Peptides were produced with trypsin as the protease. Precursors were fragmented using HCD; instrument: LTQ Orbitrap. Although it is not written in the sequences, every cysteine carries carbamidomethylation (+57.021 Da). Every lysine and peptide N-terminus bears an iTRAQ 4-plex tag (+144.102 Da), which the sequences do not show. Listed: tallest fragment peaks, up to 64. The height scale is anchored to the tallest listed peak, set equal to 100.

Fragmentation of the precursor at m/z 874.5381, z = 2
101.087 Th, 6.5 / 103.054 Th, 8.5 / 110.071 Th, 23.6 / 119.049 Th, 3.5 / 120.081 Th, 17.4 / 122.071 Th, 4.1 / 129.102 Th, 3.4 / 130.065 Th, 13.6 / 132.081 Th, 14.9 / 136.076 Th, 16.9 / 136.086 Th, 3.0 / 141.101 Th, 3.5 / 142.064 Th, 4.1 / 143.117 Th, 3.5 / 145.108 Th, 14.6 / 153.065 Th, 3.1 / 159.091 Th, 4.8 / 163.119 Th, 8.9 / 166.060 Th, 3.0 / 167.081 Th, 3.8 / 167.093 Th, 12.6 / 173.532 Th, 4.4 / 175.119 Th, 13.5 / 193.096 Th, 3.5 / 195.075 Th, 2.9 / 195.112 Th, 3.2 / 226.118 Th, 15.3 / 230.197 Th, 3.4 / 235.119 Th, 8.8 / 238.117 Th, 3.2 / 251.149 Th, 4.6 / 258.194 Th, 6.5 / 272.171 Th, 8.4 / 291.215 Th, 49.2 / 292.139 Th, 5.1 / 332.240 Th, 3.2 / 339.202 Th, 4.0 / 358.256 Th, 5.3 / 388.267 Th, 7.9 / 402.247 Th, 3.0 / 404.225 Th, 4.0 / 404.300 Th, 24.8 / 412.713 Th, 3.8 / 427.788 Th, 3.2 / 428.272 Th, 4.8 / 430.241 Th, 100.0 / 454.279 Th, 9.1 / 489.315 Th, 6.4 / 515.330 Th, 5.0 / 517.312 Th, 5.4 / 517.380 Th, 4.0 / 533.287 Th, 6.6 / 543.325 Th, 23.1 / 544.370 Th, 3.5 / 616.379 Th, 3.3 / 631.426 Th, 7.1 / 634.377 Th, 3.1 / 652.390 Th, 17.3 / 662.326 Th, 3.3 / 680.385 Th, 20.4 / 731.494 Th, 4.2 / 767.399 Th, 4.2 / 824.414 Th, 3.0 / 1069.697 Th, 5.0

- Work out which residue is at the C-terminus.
  That is lysine (K).

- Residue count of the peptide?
  The peptide has 13 residues.

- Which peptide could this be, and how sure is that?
    IGDLHPQIVNLLK | 0.99

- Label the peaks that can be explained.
  - b3, 430.24
- y1, 291.22
- y2, 404.30
- H immonium, 110.07
- b4, 543.33
- b5, 680.39
- a5, 652.39
- int. PQ, 226.12
- cleaved tag, 145.11
- int. HP, 235.12
- y4, 631.43
- b1, 258.19
- a4, 515.33
- int. LH, 251.15
- int. PQI, 339.20
- y3, 517.38
- a1, 230.20
- a3, 402.25

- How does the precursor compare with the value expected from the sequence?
  Referenced to the computed m/z of 874.5373, the error is +1.0 ppm.

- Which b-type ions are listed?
  b1, b3, b4 and b5.